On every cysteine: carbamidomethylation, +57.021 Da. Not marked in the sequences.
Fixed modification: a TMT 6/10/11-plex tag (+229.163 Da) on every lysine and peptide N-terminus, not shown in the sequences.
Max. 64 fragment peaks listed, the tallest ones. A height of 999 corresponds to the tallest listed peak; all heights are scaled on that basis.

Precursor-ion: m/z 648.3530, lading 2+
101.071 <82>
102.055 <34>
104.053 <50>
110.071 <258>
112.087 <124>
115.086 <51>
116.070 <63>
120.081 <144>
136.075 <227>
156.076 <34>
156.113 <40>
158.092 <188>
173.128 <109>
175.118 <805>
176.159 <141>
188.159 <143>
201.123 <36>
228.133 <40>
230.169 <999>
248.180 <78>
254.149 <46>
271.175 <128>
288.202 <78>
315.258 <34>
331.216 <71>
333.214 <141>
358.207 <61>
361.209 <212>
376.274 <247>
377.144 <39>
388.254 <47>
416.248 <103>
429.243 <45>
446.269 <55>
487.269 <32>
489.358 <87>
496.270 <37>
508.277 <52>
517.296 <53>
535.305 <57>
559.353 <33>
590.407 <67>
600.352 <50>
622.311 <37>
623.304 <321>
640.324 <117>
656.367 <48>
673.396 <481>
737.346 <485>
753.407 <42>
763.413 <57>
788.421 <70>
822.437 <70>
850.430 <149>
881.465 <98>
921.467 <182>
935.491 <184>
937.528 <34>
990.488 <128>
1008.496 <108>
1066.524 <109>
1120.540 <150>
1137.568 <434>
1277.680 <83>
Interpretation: MFDNIASLR - confident
Modifications: only the fixed ones
Calculated mass: 1294.6906 Da
Precursor error: +0.6 ppm
Share of listed intensity explained: 63%
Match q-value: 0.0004
Source protein: AAA+ ATPase domain-containing protein (NEMVEDRAFT_v1g245829, A7SK91)
Position in protein: 1452-1460
Species: Nematostella vectensis
Assigned peaks: {"immonium M": 104.053, "immonium R-NH3": 112.087, "immonium F": 120.081, "y(1)-NH3": 158.092, "int. SL-CO": 173.128, "y(1)": 175.118, "int. SL": 201.123, "int. NI": 228.133, "tag ion": 230.169, "y(2)-NH3": 271.175, "y(2)": 288.202, "a(1)": 333.214, "y(3)-NH3": 358.207, "b(1)": 361.209, "int. FDN": 377.144, "y(4)-NH3": 429.243, "y(4)": 446.269, "b(2)": 508.277, "y(5)": 559.353, "b(3)": 623.304, "y(6)-NH3": 656.367, "y(6)": 673.396, "b(4)": 737.346, "y(7)": 788.421, "a(5)": 822.437, "b(5)": 850.430, "b(6)": 921.467, "y(8)": 935.491, "b(7)-H2O": 990.488, "b(7)": 1008.496}

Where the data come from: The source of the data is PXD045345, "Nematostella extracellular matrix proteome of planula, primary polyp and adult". The sample was sourced from Nematostella vectensis. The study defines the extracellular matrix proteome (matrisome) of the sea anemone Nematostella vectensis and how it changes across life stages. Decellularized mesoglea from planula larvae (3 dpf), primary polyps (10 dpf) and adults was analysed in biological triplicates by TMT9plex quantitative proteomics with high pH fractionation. Experimental condition: material: decellularized mesoglea (extracellular matrix). Digestion of the proteins employed trypsin. Measurements were performed with Q Exactive as the instrument.